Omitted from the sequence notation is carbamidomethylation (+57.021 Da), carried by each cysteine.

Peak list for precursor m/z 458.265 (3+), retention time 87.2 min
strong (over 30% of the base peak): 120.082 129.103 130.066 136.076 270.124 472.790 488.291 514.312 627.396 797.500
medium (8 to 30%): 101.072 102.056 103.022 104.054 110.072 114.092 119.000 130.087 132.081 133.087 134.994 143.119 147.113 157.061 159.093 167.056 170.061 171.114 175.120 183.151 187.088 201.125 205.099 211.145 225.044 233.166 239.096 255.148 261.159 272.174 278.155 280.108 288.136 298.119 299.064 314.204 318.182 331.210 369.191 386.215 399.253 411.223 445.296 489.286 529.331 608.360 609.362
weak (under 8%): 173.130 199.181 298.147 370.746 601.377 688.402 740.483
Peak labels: 175.120 y1 | 272.174 y2 | 386.215 y3 | 514.312 y4 | 627.396 y5 | 314.204 y5^2 | 740.483 y6 | 370.746 y6^2 | 797.500 y7 | 399.253 y7^2 | 472.790 y8^2 | 529.331 y9^2 | 255.148 y2-NH3 | 369.191 y3-NH3 | 298.119 b2-H2O | 102.056 a1 | 288.136 a2 | 318.182 internal-LFG | 120.082 imm. F | 159.093 imm. W
Top hit: EWLFGLLKNPR (prob. 99%)
Calculated mass: 1371.7663 Da
Matched intensity: 40%
Cleavages seen: 9 of 10
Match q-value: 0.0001
Observed mass: 1371.773 Da

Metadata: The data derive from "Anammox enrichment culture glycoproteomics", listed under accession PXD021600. Species in the dataset: Candidatus Kuenenia stuttgartensis and Candidatus Brocadia sapporoensis. Experimental condition: material: enrichment culture biomass. Proteolytic enzyme: trypsin. Recorded with HCD fragmentation (instrument: Q Exactive).